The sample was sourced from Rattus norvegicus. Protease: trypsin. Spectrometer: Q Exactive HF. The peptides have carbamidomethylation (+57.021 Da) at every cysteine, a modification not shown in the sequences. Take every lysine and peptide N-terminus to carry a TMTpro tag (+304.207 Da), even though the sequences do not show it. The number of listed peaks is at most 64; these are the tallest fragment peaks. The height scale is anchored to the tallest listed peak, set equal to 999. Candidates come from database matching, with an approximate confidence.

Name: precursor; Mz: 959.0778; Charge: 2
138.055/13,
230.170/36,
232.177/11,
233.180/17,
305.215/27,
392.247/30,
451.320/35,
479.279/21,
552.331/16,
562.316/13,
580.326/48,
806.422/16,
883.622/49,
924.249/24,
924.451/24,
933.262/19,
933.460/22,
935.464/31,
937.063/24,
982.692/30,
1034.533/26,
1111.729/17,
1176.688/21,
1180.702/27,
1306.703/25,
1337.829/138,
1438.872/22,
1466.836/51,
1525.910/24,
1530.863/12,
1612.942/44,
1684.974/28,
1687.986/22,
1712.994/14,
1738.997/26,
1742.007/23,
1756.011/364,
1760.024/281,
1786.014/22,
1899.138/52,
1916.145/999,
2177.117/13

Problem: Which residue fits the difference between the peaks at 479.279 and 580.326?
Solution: The step is 101.047; threonine (T) has residue mass 101.048 and matches it.

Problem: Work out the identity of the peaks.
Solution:
451.320 y1 +K
883.622 y2 +K
982.692 y3 +V
1111.729 y4 +E
1337.829 y6 +PE
1438.872 y7 +T
1525.910 y8 +S
392.247 b1 +S
479.279 b2 +S
580.326 b3 +T
806.422 b5 +PE
935.464 b6 +E
1034.533 b7 +V
1466.836 b8 +K
562.316 b3-H2O
552.331 a3
305.215 tag ion

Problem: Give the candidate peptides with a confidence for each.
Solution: SSTPEEVKK, high